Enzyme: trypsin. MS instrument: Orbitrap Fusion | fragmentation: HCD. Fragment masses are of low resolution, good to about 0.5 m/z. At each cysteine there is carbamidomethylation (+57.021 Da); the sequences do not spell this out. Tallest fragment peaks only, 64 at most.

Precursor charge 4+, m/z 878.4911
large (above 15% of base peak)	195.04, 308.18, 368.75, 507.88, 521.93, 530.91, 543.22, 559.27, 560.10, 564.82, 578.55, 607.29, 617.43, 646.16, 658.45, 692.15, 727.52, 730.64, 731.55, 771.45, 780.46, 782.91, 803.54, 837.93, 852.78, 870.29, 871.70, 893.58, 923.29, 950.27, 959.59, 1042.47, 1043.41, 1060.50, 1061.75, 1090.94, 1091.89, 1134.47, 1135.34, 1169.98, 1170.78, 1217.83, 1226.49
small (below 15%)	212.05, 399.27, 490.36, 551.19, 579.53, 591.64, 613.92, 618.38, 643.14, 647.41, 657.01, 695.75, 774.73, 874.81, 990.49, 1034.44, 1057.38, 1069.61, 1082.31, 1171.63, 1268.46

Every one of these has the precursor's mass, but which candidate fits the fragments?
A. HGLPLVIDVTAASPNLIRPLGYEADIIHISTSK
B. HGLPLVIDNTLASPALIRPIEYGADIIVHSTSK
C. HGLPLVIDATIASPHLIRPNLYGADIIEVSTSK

B (HGLPLVIDNTLASPALIRPIEYGADIIVHSTSK).

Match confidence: 0.99
Peak assignments: 559.27 y5, 658.45 y6, 771.45 y7, 893.58 y16^2+, 950.27 y17^2+, 1090.94 y20^2+, 727.52 y20^3+, 1134.47 y21^2+, 1169.98 y22^2+, 780.46 y22^3+, 1226.49 y23^2+, 195.04 b2, 308.18 b3, 617.43 b6, 730.64 b7, 959.59 b9, 1060.50 b10, 530.91 b10^2+, 990.49 b19^2+, 490.36 a5, 1042.47 y19^2+ or b10-H2O, 618.38 b6 13C